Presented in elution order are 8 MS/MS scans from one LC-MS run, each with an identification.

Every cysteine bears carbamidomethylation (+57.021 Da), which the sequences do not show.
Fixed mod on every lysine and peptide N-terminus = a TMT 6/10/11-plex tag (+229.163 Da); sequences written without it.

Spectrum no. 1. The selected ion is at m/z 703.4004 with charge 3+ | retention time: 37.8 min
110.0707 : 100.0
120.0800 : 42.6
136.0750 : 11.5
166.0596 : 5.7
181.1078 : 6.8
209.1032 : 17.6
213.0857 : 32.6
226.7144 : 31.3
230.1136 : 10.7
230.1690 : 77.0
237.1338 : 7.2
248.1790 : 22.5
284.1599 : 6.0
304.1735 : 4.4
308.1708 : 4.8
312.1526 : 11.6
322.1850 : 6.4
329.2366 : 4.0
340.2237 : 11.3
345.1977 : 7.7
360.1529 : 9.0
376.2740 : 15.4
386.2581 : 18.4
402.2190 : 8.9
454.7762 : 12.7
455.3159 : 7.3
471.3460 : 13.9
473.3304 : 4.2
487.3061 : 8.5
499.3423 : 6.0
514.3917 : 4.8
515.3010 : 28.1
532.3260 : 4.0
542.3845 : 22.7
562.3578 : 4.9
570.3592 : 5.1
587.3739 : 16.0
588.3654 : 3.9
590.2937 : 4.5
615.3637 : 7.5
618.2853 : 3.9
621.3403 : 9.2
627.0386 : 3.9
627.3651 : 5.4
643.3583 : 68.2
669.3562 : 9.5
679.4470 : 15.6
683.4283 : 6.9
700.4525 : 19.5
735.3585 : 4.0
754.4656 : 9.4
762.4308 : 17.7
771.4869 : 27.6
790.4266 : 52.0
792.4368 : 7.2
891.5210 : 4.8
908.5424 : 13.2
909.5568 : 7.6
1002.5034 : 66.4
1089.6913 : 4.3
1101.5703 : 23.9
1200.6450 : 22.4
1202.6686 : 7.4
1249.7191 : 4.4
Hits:
- DGIQFPDVVHALKPN	almost certain
Formula: C91[13C]8H156N22[15N]2O26 | Monoisotopic mass: 2107.1832 Da | Cleavages seen: 12 of 14 | Specificity: one end was not made by the enzyme
Labelled peaks:
y2 230.1136
y3 587.3739
y4 700.4525
y5 771.4869
y6 908.5424
y6^2+ 454.7762
b1 345.1977
b2 402.2190
b3 515.3010
b4 643.3583
b5 790.4266
b7 1002.5034
b8 1101.5703
b9 1200.6450
b10^2+ 669.3562
y2-NH3 213.0857
y4-NH3 683.4283
y5-NH3 754.4656
y6-NH3 891.5210
a3 487.3061
a4 615.3637
a5 762.4308
HA-CO internal 181.1078
HA internal 209.1032
VH internal 237.1338
VHA internal 308.1708
PDV internal 312.1526
HAL internal 322.1850
FPD internal 360.1529
KP internal 455.3159
LK internal 471.3460
ALK internal 542.3845
HALK internal 679.4470
immonium H 110.0707
immonium F 120.0800
cleaved tag 230.1690
y6 isotope 909.5568

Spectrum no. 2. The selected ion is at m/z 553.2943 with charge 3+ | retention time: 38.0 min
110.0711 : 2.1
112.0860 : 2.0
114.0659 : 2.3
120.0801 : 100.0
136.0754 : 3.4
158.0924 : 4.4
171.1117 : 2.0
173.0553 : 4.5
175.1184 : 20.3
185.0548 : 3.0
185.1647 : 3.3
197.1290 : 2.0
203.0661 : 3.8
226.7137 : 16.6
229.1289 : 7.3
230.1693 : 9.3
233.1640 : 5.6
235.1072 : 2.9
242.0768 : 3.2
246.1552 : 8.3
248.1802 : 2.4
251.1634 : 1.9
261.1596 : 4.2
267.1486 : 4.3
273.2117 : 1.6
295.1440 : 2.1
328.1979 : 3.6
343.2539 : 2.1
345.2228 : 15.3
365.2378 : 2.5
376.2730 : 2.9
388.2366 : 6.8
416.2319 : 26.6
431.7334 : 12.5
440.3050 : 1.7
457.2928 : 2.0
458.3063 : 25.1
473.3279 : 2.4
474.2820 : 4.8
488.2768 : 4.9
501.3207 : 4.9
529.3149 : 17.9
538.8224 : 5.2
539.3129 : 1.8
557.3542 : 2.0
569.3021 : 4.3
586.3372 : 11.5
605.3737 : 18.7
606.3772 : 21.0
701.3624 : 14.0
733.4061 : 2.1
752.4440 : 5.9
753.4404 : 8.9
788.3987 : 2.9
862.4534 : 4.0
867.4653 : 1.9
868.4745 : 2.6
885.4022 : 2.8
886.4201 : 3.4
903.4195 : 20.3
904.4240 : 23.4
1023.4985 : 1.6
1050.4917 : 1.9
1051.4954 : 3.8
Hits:
- DAIGDSDFFLVAR as its M+3 isotope	almost certain
Formula: C72[13C]4H116N17[15N]O23 | Monoisotopic mass: 1653.8565 Da | Cleavages seen: 11 of 12 | Source protein: Carboxyvinyl-carboxyphosphonate phosphorylmutase, chloroplastic (At1g77060, O49290)
Labelled peaks:
y1 175.1184
y2 246.1552
y3 345.2228
y4 458.3063
y5 605.3737
y6 752.4440
y7 867.4653
b2 416.2319
b3 529.3149
b4 586.3372
b5 701.3624
b6 788.3987
b7 903.4195
b8 1050.4917
y1-NH3 158.0924
y2-NH3 229.1289
y3-NH3 328.1979
b7-H2O 885.4022
a2 388.2366
a3 501.3207
IG internal 171.1117
GD internal 173.0553
DS-H2O internal 185.0548
DS internal 203.0661
FL-CO internal 233.1640
FL internal 261.1596
FF-CO internal 267.1486
FF internal 295.1440
immonium R-NH3 112.0860
immonium F 120.0801
cleaved tag 230.1693
y5 isotope 606.3772
y6 isotope 753.4404
y7 isotope 868.4745
b7-H2O isotope 886.4201
b7 isotope 904.4240
b8 isotope 1051.4954

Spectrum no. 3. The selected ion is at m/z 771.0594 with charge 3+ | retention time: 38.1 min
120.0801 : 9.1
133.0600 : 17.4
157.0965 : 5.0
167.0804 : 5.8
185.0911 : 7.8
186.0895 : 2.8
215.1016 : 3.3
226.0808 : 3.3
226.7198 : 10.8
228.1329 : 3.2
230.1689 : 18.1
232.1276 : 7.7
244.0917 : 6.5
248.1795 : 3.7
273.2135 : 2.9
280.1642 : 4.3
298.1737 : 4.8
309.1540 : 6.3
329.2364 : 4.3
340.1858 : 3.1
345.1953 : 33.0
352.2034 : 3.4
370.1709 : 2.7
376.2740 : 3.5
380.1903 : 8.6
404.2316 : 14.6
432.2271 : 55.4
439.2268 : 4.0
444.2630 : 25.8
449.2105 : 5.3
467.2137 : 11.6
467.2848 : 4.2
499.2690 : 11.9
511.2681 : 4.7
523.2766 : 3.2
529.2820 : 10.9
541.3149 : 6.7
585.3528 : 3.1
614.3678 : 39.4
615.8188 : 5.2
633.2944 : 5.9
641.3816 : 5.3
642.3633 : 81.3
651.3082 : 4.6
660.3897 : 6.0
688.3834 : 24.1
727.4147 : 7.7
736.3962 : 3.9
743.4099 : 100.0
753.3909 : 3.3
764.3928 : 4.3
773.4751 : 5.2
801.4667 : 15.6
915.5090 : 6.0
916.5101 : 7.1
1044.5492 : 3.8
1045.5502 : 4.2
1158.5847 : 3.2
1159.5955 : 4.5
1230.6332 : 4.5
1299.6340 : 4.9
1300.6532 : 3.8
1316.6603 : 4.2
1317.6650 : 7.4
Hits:
- VDPFLNENASPPNASPSIVN	almost certain
Formula: C99[13C]4H160N25[15N]O34 | Monoisotopic mass: 2310.1695 Da | Cleavages seen: 11 of 19 | Specificity: one end was not made by the enzyme
Labelled peaks:
y1 133.0600
y2 232.1276
b1 329.2364
b2 444.2630
b3 541.3149
b4 688.3834
b5 801.4667
b6 915.5090
b7 1044.5492
b8 1158.5847
b10 1316.6603
y2-NH3 215.1016
b10-NH3 1299.6340
a4 660.3897
a5 773.4751
PSI-H2O internal 280.1642
PSI internal 298.1737
PPN internal 309.1540
NASP internal 370.1709
PPNA internal 380.1903
immonium F 120.0801
cleaved tag 230.1689
b7 isotope 1045.5502
b8 isotope 1159.5955
b10-NH3 isotope 1300.6532

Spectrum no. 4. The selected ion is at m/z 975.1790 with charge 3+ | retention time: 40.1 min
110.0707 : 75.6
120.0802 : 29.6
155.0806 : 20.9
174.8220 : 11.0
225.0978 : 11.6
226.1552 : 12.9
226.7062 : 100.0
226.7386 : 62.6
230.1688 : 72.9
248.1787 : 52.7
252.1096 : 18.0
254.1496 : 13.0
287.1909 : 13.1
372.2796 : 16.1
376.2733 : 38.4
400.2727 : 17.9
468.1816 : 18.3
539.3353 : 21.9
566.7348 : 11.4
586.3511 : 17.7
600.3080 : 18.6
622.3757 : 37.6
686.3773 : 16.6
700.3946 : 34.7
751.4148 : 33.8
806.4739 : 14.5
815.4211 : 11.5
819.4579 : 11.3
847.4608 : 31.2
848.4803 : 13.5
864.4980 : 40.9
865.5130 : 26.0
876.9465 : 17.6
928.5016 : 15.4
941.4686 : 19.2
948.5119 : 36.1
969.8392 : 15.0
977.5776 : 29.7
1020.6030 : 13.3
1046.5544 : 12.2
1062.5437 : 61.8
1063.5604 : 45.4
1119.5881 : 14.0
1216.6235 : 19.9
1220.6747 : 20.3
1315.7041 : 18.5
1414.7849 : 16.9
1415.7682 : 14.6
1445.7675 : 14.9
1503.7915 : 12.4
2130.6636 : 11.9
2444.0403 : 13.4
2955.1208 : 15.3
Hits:
- GIWNFTNPGVVSHNEILEM[Oxidation]YK as its M+1 isotope	almost certain
Formula: C128[13C]8H206N30[15N]2O37S | Monoisotopic mass: 2921.5151 Da | Cleavages seen: 17 of 20
Labelled peaks:
y1 376.2733
y2 539.3353
y3 686.3773
y4 815.4211
y5 928.5016
b1 287.1909
b2 400.2727
b3 586.3511
b4 700.3946
b5 847.4608
b6 948.5119
b7 1062.5437
b9 1216.6235
b10 1315.7041
b11 1414.7849
b14^2+ 876.9465
b15^2+ 941.4686
y3-CH4SO 622.3757
y4-CH4SO 751.4148
y5-CH4SO 864.4980
y6-CH4SO 977.5776
y8-CH4SO 1220.6747
a2 372.2796
a5 819.4579
PGV internal 254.1496
SHNE internal 468.1816
immonium H 110.0707
immonium F 120.0802
cleaved tag 230.1688
y5-CH4SO isotope 865.5130
b7 isotope 1063.5604
b11 isotope 1415.7682

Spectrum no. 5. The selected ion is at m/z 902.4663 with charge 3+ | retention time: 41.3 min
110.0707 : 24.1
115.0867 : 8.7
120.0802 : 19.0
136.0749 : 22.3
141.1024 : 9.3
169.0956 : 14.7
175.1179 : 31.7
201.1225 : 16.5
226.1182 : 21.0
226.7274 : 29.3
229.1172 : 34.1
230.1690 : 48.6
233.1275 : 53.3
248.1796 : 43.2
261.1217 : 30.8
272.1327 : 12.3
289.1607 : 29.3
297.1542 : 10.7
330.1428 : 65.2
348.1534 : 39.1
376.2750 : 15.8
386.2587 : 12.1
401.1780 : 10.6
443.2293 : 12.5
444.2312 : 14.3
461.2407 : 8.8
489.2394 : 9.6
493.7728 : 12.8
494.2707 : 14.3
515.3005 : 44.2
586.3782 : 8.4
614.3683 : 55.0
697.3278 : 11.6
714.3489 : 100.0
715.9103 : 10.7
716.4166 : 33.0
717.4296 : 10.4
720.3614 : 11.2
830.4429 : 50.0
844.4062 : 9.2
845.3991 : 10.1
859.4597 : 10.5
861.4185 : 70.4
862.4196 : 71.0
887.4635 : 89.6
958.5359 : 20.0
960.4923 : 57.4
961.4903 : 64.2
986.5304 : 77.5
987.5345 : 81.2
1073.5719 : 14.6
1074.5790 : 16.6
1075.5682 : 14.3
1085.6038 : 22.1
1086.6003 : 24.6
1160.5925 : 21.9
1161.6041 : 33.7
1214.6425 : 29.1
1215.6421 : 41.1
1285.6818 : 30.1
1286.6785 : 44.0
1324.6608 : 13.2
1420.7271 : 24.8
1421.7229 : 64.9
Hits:
- GVEVTN[Deamidated]GVVEAPYSIVFPQAENR	highly likely
Formula: C118[13C]4H190N29[15N]O39 | Monoisotopic mass: 2704.3911 Da | Cleavages seen: 17 of 22
Labelled peaks:
y1 175.1179
y2 289.1607
y4 489.2394
y6 714.3489
y7 861.4185
y8 960.4923
y9 1073.5719
y10 1160.5925
y12 1420.7271
b2 386.2587
b3 515.3005
b4 614.3683
b6 830.4429
b7 887.4635
b8 986.5304
b9 1085.6038
b10 1214.6425
b11 1285.6818
y2-NH3 272.1327
y3-NH3 401.1780
y6-NH3 697.3278
a4 586.3782
a7 859.4597
a8 958.5359
AP-CO internal 141.1024
AP internal 169.0956
VT internal 201.1225
PQ internal 226.1182
VE internal 229.1172
PY-CO internal 233.1275
PY internal 261.1217
PQA internal 297.1542
PYS-H2O internal 330.1428
PYS internal 348.1534
PYSI internal 461.2407
immonium F 120.0802
immonium Y 136.0749
cleaved tag 230.1690
y7 isotope 862.4196
y8 isotope 961.4903
b8 isotope 987.5345
y9 isotope 1074.5790
y9 2nd isotope 1075.5682
b9 isotope 1086.6003
b10 isotope 1215.6421
b11 isotope 1286.6785

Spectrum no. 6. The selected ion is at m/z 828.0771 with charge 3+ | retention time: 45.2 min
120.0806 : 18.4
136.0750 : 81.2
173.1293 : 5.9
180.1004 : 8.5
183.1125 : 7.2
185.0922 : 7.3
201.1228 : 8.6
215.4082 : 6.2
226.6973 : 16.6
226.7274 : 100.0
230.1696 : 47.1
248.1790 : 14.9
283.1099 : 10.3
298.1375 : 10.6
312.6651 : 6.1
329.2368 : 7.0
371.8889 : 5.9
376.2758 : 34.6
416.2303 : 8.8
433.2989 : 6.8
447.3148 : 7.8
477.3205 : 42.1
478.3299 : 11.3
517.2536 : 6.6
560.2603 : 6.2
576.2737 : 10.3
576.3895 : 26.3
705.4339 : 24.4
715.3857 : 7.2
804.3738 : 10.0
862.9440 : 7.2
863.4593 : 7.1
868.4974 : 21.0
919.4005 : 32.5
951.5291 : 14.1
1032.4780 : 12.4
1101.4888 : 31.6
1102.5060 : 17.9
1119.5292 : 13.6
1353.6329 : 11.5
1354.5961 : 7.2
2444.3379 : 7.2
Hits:
- ADCLDDLSYAIM[Oxidation]YEVTK as its M+1 isotope	almost certain
Formula: C103[13C]8H175N21[15N]2O36S2 | Monoisotopic mass: 2480.2221 Da | Cleavages seen: 12 of 16
Labelled peaks:
y1 376.2758
y2 477.3205
y3 576.3895
y4 705.4339
y5 868.4974
b2 416.2303
b3 576.2737
b5 804.3738
b6 919.4005
b7 1032.4780
b8 1119.5292
b10 1353.6329
y6-CH4SO 951.5291
b8-H2O 1101.4888
LS-CO internal 173.1293
LS-H2O internal 183.1125
LS internal 201.1228
immonium Y 136.0750
cleaved tag 230.1696
y2 isotope 478.3299
b8-H2O isotope 1102.5060

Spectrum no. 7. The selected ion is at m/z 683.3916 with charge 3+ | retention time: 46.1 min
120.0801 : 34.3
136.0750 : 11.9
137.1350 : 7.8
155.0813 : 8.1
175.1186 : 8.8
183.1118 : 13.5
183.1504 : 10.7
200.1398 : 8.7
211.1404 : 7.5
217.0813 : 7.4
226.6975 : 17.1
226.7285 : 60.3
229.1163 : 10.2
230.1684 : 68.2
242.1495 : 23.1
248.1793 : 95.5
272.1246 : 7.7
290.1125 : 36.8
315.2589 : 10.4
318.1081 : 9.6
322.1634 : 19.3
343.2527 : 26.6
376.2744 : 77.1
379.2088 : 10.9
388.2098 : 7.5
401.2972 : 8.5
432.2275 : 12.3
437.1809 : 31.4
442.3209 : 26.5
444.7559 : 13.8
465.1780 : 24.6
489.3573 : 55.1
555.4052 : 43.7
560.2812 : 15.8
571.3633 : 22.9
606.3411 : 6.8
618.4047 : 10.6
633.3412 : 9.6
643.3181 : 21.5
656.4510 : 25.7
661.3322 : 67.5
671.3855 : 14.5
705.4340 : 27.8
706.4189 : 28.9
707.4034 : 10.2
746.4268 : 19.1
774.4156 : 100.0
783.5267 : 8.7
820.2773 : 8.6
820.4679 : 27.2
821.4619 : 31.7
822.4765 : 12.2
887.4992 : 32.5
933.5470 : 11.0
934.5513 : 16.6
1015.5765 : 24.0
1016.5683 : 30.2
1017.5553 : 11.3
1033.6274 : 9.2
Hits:
- SDQTLIQVIDSEIK as its M+1 isotope	almost certain
Formula: C84[13C]8H157N19[15N]2O30 | Monoisotopic mass: 2046.1614 Da | Cleavages seen: 11 of 13
Labelled peaks:
y1 376.2744
y2 489.3573
y3 618.4047
y4 705.4340
y5 820.4679
y6 933.5470
b2 432.2275
b3 560.2812
b4 661.3322
b5 774.4156
b6 887.4992
b4-H2O 643.3181
a4 633.3412
a5 746.4268
cleaved tag 230.1684
y5 isotope 821.4619
y5 2nd isotope 822.4765
y6 isotope 934.5513

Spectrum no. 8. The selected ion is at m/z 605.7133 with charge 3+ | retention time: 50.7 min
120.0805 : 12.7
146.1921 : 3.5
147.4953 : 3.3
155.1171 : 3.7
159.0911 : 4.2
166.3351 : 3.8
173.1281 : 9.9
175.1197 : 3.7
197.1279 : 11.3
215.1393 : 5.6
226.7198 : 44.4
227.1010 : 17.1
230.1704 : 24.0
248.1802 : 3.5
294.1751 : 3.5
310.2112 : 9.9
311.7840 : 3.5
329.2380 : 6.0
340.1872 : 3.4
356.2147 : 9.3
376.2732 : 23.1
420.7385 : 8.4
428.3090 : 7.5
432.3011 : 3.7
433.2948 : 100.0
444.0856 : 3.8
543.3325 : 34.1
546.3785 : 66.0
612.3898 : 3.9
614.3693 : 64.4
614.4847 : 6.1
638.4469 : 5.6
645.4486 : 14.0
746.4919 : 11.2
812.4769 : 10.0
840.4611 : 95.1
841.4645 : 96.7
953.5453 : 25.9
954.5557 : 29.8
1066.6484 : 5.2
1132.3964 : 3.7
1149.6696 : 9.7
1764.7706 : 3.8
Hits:
- VVDAPEILTVLGK as its M+3 isotope	almost certain
Formula: C78[13C]8H148N16[15N]2O23 | Monoisotopic mass: 1811.1174 Da | Cleavages seen: 11 of 12 | Source protein: 26S proteasome non-ATPase regulatory subunit 6 homolog (RPN7, Q93Y35)
Labelled peaks:
y1 376.2732
y2 433.2948
y3 546.3785
y4 645.4486
y5 746.4919
b1 329.2380
b2 428.3090
b3 543.3325
b4 614.3693
b6 840.4611
b7 953.5453
b9-H2O 1149.6696
a6 812.4769
LT-H2O internal 197.1279
LT internal 215.1393
PE internal 227.1010
PEI internal 340.1872
EIL internal 356.2147
cleaved tag 230.1704
b6 isotope 841.4645
b7 isotope 954.5557

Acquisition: The sample under study is from Arabidopsis thaliana. Conditions of this sample: material: whole seedlings. Digest: trypsin. Peptides were fragmented with HCD and the spectra were recorded on Q Exactive.